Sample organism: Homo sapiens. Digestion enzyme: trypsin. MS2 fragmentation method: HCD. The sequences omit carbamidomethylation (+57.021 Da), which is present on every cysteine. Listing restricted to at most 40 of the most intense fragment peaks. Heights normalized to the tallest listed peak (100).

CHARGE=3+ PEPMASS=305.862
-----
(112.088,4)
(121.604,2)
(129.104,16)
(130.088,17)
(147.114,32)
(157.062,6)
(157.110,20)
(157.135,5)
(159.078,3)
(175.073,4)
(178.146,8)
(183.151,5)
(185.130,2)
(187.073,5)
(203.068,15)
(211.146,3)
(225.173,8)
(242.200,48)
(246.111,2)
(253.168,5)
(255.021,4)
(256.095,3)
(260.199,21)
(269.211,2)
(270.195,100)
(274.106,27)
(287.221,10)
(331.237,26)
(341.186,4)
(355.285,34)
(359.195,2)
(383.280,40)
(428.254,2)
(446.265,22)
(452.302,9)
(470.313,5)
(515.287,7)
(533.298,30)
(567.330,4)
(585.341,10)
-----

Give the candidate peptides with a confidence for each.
{"RLISDALK": "99%"}

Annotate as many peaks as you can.
b2 = 270.195, a2 = 242.200, b3 = 383.280, a3 = 355.285, y1 = 147.114, y5 = 533.298, internal SDA = 274.106, y3 = 331.237, y4 = 446.265, y2 = 260.199, y1-17 = 130.088, y1-18 = 129.104, internal SD = 203.068, b5 = 585.341, b4-18 = 452.302, y5-18 = 515.287, internal DA = 187.073, internal AL-28 = 157.135, b2-17 = 253.168, b4 = 470.313, imm R-17 = 112.088, internal SD-28 = 175.073, b5-18 = 567.330, internal SDA-18 = 256.095, internal DA-28 = 159.078, y4-18 = 428.254, internal AL = 185.130

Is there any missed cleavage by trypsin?
The missed-cleavage count is 1, with no cut after R1.

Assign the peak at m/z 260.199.
m/z 260.199 is y2: the last 2 residues (LK), charge 1+.

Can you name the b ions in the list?
b2, b3, b4 and b5.

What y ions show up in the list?
y1, y2, y3, y4 and y5.